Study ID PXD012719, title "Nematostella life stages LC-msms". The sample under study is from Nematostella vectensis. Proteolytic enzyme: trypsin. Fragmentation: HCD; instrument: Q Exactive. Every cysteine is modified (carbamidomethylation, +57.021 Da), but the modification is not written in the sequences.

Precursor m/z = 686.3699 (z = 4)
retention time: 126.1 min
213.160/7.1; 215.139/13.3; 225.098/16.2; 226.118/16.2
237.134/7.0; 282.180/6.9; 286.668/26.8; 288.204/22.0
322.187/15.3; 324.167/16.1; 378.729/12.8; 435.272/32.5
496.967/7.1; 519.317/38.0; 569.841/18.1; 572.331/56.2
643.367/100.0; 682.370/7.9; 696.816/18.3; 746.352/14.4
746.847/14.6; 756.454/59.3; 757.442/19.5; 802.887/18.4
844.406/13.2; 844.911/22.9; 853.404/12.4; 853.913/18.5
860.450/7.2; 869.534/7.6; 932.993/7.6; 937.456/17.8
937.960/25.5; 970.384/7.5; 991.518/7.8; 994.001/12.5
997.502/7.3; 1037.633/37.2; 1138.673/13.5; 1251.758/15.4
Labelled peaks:
288.20  y2 +IR
435.27  y3 +F
572.33  y4 +H
286.67  y4++
643.37  y5 +A
322.19  y5++
756.45  y6 +I
378.73  y6++
869.53  y7 +I
1037.63  y9 +PA
519.32  y9++
1138.67  y10 +T
569.84  y10++
1251.76  y11 +I
970.38  b8
696.82  b12++
746.35  b13++ +V
802.89  b14++ +I
853.40  b15++ +T
937.46  b17++ +PA
994.00  b18++ +I
844.41  b15-H2O++
844.91  b15-NH3++
213.16  int. VI
215.14  int. IT
225.10  int. SH
237.13  int. HV
282.18  int. PAI
324.17  int. VSH
746.85  b13++ 13C
853.91  b15++ 13C
937.96  b17++ 13C
Putative peptide: DGNKNYYDVVSHVITPAIIAHFIR (0.90)
Chemical formula: C126H192N34O35 | Calculated mass: 2741.4289 Da | Precursor mass error: +7.9 ppm | Intensity explained: 90% | Bonds covered: 11 of 23 | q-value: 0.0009 | Observed mass: 2741.450 Da | Order not shown by the fragments: D1-D8, V9-H12, P16-A17, I23-R24